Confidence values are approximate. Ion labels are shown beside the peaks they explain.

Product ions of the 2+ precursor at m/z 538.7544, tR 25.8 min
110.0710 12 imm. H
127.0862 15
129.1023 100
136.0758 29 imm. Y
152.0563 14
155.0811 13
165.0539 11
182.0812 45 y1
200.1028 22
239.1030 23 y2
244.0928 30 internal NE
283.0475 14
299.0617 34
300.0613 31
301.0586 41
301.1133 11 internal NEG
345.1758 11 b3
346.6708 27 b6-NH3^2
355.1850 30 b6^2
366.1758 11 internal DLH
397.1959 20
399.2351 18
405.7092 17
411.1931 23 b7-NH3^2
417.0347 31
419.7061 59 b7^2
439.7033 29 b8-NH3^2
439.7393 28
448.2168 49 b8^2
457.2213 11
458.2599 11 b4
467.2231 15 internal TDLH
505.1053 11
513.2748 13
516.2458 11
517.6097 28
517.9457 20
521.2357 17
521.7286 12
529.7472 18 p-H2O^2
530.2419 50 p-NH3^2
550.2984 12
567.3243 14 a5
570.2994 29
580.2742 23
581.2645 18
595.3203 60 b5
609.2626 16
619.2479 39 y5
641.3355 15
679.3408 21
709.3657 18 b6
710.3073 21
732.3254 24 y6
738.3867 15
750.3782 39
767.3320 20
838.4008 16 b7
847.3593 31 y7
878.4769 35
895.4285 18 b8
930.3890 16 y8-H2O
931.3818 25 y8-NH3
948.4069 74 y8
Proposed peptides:
1. KTDLHNEGY: high
Molecular formula: C46H69N13O17 | Calculated monoisotopic mass: 1075.4934 Da | Precursor error: +0.8 ppm | Share of listed intensity explained: 51% | Backbone bonds with an ion: 8 of 8 | Protein match: Raftlin (RFTN1, Q14699) | Species: Homo sapiens | Precursor neutral mass: 1075.494 Da | Order not fixed by the main ion series: none

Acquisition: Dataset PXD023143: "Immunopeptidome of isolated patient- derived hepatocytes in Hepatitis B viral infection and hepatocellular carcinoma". The biological source of the sample is Homo sapiens. There was no protease digestion in this experiment. Spectra were recorded on Orbitrap Fusion Lumos using HCD fragmentation.